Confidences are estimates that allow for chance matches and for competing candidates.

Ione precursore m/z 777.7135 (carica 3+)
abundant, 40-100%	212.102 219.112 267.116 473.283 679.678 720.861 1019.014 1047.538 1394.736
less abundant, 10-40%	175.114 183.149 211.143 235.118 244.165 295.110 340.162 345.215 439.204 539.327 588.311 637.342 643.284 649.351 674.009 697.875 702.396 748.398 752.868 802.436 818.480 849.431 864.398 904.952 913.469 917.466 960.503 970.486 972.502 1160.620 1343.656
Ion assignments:
473.283	y4
588.311	y5
802.436	y7
960.503	y9
1047.538	y10
1160.620	y11
649.351	y12++
1394.736	y13
697.875	y13++
748.398	y14++
849.431	y16++
913.469	y17++
970.486	y18++
1019.014	y19++
679.678	y19+++
295.110	b2
904.952	y17-NH3++
267.116	a2
212.102	internal PN
235.118	internal PH
340.162	internal PNQ
643.284	internal PNQAMT
Sequence: YMPNQAMTPHISGTTIDGQLR (99%)
PTMs: none
Molecular formula: C99H159N29O32S2
Calculated monoisotopic mass: 2330.1147 Da
Mass error: +1.7 ppm
Bonds covered: 13 of 20
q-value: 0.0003
Neutral mass: 2330.119 Da

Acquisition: Sample organism: Musa AAB Group. Sample conditions: material: fruit pulp; extract: phenol extraction, ammonium acetate precipitation, tryptic digest. Digested with trypsin. The spectra were recorded on Q Exactive.